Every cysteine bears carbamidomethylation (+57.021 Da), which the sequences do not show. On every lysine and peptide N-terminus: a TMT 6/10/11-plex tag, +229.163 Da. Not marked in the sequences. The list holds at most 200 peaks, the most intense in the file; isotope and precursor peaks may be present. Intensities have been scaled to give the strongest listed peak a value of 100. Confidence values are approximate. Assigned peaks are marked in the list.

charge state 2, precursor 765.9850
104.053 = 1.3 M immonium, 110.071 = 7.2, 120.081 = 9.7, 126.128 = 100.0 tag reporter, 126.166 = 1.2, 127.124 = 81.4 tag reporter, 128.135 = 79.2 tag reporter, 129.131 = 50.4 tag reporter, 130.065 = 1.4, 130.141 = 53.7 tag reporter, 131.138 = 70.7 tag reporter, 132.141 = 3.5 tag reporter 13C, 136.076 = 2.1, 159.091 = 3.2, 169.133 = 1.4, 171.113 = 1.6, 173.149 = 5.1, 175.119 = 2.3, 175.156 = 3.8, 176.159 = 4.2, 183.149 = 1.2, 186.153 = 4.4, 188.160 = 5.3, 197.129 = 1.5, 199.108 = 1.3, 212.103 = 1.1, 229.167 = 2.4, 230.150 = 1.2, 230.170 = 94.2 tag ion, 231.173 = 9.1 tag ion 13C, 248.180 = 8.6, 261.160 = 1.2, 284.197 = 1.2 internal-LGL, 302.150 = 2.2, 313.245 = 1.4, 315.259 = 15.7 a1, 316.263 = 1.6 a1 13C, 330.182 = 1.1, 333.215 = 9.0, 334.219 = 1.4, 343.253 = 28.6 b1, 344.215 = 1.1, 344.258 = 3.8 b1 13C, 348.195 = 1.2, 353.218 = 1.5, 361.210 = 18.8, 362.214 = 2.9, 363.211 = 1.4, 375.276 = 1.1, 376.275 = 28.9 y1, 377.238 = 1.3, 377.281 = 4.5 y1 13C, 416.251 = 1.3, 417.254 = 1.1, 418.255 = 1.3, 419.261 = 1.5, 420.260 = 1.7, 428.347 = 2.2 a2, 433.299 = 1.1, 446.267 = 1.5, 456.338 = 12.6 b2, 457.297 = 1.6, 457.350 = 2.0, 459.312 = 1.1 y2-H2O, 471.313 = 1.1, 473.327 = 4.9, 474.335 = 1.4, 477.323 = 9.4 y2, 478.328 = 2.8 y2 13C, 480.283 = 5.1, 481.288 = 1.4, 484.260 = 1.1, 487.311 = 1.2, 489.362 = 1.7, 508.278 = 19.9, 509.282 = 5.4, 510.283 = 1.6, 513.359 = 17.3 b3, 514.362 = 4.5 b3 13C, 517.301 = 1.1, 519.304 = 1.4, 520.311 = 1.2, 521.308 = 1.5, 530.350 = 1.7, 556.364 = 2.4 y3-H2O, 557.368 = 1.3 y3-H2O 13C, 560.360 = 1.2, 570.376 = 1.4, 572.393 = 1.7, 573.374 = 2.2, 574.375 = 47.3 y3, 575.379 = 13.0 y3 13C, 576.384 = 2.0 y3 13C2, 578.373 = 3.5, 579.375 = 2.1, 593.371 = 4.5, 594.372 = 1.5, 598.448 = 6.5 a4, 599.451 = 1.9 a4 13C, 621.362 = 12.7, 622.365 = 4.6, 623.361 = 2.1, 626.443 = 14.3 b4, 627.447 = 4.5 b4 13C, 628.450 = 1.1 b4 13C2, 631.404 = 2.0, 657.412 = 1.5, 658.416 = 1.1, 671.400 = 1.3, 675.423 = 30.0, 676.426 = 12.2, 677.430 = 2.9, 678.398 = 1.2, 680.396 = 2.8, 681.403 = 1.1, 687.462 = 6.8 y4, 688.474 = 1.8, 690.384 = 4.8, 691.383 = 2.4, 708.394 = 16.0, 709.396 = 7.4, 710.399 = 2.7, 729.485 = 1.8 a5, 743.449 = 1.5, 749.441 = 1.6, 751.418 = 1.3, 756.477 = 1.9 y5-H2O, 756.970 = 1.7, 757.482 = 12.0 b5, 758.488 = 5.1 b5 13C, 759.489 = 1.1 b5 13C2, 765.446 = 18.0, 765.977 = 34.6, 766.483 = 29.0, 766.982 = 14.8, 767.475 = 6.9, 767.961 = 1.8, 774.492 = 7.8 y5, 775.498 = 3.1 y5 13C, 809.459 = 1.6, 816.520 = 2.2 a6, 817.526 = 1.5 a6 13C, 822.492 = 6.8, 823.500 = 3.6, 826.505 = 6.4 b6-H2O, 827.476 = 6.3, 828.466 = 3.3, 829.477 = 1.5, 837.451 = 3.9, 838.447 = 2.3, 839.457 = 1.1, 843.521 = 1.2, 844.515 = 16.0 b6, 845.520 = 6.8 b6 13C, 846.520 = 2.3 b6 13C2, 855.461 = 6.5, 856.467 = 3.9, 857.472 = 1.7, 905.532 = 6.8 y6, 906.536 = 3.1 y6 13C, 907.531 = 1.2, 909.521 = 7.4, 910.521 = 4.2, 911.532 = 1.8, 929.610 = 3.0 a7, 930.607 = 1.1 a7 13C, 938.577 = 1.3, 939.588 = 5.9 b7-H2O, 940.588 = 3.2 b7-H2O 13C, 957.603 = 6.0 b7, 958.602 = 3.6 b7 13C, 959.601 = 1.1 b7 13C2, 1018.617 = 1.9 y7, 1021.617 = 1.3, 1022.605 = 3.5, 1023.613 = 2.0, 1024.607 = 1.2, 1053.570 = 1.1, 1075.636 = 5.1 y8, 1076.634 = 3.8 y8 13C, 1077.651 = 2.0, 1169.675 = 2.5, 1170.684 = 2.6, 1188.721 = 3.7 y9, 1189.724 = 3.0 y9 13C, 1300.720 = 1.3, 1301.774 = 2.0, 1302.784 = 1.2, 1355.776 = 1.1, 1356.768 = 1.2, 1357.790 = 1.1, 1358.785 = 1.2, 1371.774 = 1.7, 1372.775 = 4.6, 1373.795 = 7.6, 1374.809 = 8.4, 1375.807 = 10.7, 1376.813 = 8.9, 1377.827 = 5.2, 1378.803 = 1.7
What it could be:
1. LLGLMSLPTK, 0.90
Calculated mass: 1529.9621 Da
Mass error: -4.3 ppm
Intensity explained: 62%
Cleavages seen: 9 of 9
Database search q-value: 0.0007
Source protein: Rabenosyn-5 (RBSN, Q9H1K0)
Residues: 370-379
Organism: Homo sapiens
Observed mass: 1529.955 Da
Order not fixed by the main ion series: none

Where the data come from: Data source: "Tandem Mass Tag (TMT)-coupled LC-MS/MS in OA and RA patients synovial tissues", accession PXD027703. The biological material was derived from Homo sapiens. Sample conditions: run type: fraction series; material: synovial tissue; mixed groups: rheumatoid arthritis pools and osteoarthritis pools; extract: high pH reversed-phase peptide fraction. Cleaved with trypsin. Instrument = Q Exactive; fragmentation = HCD.